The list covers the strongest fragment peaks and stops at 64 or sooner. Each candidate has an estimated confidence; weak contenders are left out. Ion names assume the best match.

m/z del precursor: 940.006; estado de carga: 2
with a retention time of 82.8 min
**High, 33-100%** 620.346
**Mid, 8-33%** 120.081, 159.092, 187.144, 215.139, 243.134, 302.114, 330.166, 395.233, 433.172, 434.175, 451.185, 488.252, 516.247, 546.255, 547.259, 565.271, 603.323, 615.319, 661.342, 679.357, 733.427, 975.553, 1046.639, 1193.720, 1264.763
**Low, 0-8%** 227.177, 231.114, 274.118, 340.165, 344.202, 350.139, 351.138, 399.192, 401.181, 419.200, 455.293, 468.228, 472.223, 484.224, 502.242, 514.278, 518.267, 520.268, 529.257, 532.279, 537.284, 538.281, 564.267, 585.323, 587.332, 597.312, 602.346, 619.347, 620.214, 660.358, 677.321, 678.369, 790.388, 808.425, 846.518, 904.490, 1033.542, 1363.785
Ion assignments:
- y3 +NQK(+6), 395.233
- y5 +PQ, 620.346
- y6 +I, 733.427
- y7 +I, 846.518
- y8 +E, 975.553
- y12, 1363.785
- b2 +TI, 215.139
- b3 +D, 330.166
- b4 +W, 516.247
- b5 +V, 615.319
- y5-NH3, 603.323
- a2, 187.144
- a4, 488.252
- internal-II, 227.177
- internal-EI, 243.134
- internal-DW-CO, 274.118
- internal-DW, 302.114
- internal-PQN, 340.165
- internal-DWV, 401.181
- internal-PQNQ, 468.228
- internal-DWVA, 472.223
- immonium F, 120.081
- immonium W, 159.092
Candidate peptides:
  TIDWVAFAEIIPQNQK(+6) (99%)
Calculated mass: 1877.9983 Da
Explained intensity: 52%
Bonds covered: 9 of 15
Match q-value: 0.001
Organism: Homo sapiens
Precursor neutral mass: 1877.997 Da
Order taken from the database: T1-I2, A6-A8, P12-Q13, N14-K16

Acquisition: The sample under study is from Homo sapiens. The study asks how the E3 ligase adaptor ASB11 controls purinosome formation through ubiquitination of the purine synthesis enzyme PAICS. Cells overexpressing ASB11 (heavy SILAC) or an empty vector (light SILAC) were treated with MG132 and mixed, and ubiquitinated peptides were enriched to map ASB11 substrates. For digestion, trypsin was used. The fragmentation method was HCD.